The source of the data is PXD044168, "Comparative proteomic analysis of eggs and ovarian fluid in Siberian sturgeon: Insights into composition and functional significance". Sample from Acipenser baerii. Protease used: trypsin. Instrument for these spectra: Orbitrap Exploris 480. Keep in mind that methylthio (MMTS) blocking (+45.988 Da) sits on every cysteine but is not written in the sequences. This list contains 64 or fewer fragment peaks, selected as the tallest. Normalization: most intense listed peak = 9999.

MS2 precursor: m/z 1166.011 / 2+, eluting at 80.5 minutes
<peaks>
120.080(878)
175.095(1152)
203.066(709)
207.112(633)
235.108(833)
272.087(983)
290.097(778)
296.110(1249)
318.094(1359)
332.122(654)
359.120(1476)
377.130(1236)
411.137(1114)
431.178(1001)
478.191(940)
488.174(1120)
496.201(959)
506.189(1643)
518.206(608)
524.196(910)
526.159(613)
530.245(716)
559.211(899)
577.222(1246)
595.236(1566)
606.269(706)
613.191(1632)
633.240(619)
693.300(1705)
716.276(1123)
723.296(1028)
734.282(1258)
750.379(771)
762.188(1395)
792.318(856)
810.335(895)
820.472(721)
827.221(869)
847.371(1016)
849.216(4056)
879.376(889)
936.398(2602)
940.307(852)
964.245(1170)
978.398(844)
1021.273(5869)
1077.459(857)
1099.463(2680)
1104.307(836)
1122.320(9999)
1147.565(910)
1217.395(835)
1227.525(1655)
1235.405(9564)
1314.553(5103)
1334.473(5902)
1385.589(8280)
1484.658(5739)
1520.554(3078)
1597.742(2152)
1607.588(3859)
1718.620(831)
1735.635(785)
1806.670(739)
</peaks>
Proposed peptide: LTDSPCALVASQYGWSGNMER
Match confidence: secure
Modifications: only the fixed ones
Chemical formula: C98H151N27O33S3
Monoisotopic mass: 2330.0130 Da
Matched intensity: 32%
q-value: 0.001
Marked peaks:
- PCA internal, 318.094
- PCAL internal, 431.178
- PCALV internal, 530.245
- y5, 606.269
- y6, 693.300
- b7-18, 716.276
- b7, 734.282
- b8, 847.371
- y7, 879.376
- y8, 936.398
- y9, 1099.463
- y10, 1227.525
- y11, 1314.553
- y12, 1385.589
- y13, 1484.658
- y14, 1597.742
Further peaks fit a co-eluting peptide: SSDSFAQSWVITGDSCSDDCK (2+), giving b3 290.097, y2 296.110, b4 377.130, y3 411.137, b5 524.196, b6 595.236, y5 613.191, b7 723.296, y6 762.188, y8 964.245, y9 1021.273, y10 1122.320, y11 1235.405, y12 1334.473, y13 1520.554, y14 1607.588, y15 1735.635, y16 1806.670